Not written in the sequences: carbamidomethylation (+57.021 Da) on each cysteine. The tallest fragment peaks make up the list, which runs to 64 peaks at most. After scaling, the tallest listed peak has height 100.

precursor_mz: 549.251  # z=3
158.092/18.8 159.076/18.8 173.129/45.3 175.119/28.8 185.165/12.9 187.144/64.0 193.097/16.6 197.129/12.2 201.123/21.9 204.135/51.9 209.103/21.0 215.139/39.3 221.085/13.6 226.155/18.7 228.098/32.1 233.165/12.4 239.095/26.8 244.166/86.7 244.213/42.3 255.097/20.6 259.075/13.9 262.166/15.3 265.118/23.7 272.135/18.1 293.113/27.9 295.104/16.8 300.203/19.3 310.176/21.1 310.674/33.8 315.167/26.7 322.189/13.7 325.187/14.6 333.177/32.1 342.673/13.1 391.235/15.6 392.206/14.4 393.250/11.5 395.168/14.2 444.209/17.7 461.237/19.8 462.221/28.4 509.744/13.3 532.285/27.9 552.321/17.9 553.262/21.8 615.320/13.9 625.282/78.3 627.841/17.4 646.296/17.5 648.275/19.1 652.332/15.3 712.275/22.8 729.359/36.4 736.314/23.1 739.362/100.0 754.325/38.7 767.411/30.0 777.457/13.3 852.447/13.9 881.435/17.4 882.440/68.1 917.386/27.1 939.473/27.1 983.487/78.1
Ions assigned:
- y2 +GK, 204.135
- y3 +E, 333.177
- y4 +E, 462.221
- y5 +Y, 625.282
- y6 +E, 754.325
- y7 +Y, 917.386
- b5, 615.320
- b6 +N, 729.359
- y3-H2O, 315.167
- y4-H2O, 444.209
- y6-H2O, 736.314
- b2-H2O, 259.075
- int. PLN, 325.187
Proposed sequence: M(+15.99)EKPLNYEYEEGK (confidence 99%)
Modified residues: oxidation on M1
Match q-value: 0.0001
Species: Entamoeba histolytica
Stretches of unproven order: M1-L5, G12-K13

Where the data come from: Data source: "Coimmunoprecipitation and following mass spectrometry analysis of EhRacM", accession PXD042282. The origin of the sample is Entamoeba histolytica HM-1:IMSS. The study asks which proteins bind the Rho small GTPase EhRacM, a negative regulator of macropinocytosis in Entamoeba histolytica. HA-tagged EhRacM and an empty HA vector (mock) were expressed in trophozoites, crosslinked, and immunoprecipitated with anti-HA. Three independent co-IP pairs were analysed by shotgun proteomics. Experimental condition: strain: HM-1:IMSS; material: trophozoites; genotype: HA-EhRacM overexpression; treatment: DSP crosslinking; medium: BIS medium; extract: anti-HA co-immunoprecipitation eluate. Digest: trypsin. Acquisition instrument: Orbitrap Fusion Lumos.